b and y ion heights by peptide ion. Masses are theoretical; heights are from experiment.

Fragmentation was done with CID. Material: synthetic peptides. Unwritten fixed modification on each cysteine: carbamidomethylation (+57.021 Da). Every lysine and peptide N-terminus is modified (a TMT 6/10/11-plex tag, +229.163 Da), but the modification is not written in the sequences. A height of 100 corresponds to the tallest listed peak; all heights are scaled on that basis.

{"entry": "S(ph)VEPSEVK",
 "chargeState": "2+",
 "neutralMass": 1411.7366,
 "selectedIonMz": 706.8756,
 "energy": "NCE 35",
 "MZ": [376.28, 394.74, 397.17, 459.26, 475.34, 496.24, 508.79, 604.39, 625.28, 691.42, 788.47, 809.36, 917.51, 938.41, 1016.58, 1037.48],
 "abundance": [36, 5, 12, 2, 27, 2, 1, 8, 59, 18, 100, 2, 16, 7, 22, 13],
 "label": ["y1", "y5^2", "b1", "y6^2", "y2", "b2", "y7^2", "y3", "b3", "y4", "y5", "b5", "y6", "b6", "y7", "b7"]}

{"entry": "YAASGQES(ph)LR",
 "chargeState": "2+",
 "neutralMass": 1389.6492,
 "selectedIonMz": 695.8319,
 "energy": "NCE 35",
 "MZ": [288.20, 356.65, 385.17, 393.23, 428.68, 455.20, 464.27, 499.72, 535.31, 584.24, 622.34, 679.36, 712.30, 769.32, 807.42, 856.36, 927.39, 936.46, 998.43, 1103.46, 1216.54],
 "abundance": [100, 2, 4, 42, 1, 25, 36, 9, 46, 13, 37, 49, 8, 18, 45, 23, 15, 55, 30, 3, 14],
 "label": ["y2", "y5^2", "y6^2", "b1", "y7^2", "y3", "b2", "y9^2", "b3", "y4", "b4", "b5", "y5", "y6", "b6", "y7", "y8", "b7", "y9", "b8", "b9"]}

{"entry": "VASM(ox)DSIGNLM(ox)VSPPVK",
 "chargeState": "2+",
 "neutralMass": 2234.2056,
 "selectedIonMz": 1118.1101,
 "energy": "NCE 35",
 "MZ": [329.24, 376.28, 400.28, 475.34, 487.31, 572.40, 634.34, 669.45, 749.37, 756.48, 836.40, 855.55, 949.49, 1002.59, 1006.51, 1120.55, 1229.71, 1233.63, 1286.73, 1380.67, 1399.82, 1479.74, 1486.85, 1566.77, 1601.88, 1835.94, 1859.94, 1906.98],
 "abundance": [3, 16, 2, 2, 3, 11, 2, 100, 21, 38, 6, 9, 14, 10, 6, 2, 2, 11, 16, 7, 2, 12, 19, 27, 3, 2, 6, 2],
 "label": ["b1", "y1", "b2", "y2", "b3", "y3", "b4", "y4", "b5", "y5", "b6", "y6", "b7", "y7", "b8", "b9", "y9", "b10", "y10", "b11", "y11", "b12", "y12", "b13", "y13", "y15", "b16", "y16"]}

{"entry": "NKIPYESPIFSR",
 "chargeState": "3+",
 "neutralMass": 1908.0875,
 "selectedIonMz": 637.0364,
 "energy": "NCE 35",
 "MZ": [262.15, 344.21, 351.24, 407.78, 409.22, 456.31, 522.30, 537.84, 548.28, 602.36, 604.82, 619.36, 645.88, 694.40, 701.47, 706.39, 750.94, 783.45, 814.56, 824.48, 835.43, 868.00, 998.49, 1095.55, 1208.63],
 "abundance": [1, 7, 52, 100, 11, 2, 1, 17, 8, 25, 9, 9, 13, 1, 4, 15, 25, 8, 8, 6, 8, 15, 5, 47, 2],
 "label": ["y2", "b1", "b2^2", "b3^2", "y3", "b4^2", "y4", "b5^2", "y9^2", "b6^2", "y10^2", "y5", "b7^2", "b8^2", "b2", "y6", "b9^2", "y11^2", "b3", "b10^2", "y7", "b11^2", "y8", "y9", "y10"]}

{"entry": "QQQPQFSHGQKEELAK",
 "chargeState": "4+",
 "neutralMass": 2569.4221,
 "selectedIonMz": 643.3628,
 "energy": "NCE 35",
 "MZ": [345.22, 358.23, 376.28, 447.31, 454.28, 486.29, 499.96, 528.98, 560.40, 578.00, 584.99, 588.37, 605.81, 614.35, 620.68, 628.00, 634.32, 652.40, 653.04, 671.02, 680.91, 689.44, 698.35, 708.71, 732.39, 738.41, 749.44, 792.96, 818.48, 839.46, 866.49, 930.52, 941.50, 979.05, 986.53, 1006.02, 1043.08, 1073.56, 1107.11],
 "abundance": [3, 13, 16, 24, 2, 23, 46, 19, 28, 21, 31, 30, 10, 100, 2, 28, 32, 9, 28, 50, 100, 19, 9, 30, 19, 2, 83, 94, 12, 27, 74, 6, 1, 33, 17, 1, 1, 18, 1],
 "label": ["y4^2", "b1", "y1", "y2", "y8^3", "b2", "y9^3", "y10^3", "y3", "y11^3", "b11^3", "y6^2", "b8^2", "b3", "y12^3", "b12^3", "b9^2", "y7^2", "y13^3", "b13^3", "y8^2", "y4", "b10^2", "b14^3", "b15^3", "y15^3", "y9^2", "y10^2", "y5", "b5", "y11^2", "y12^2", "b12^2", "y13^2", "b6", "b13^2", "y14^2", "b7", "y15^2"]}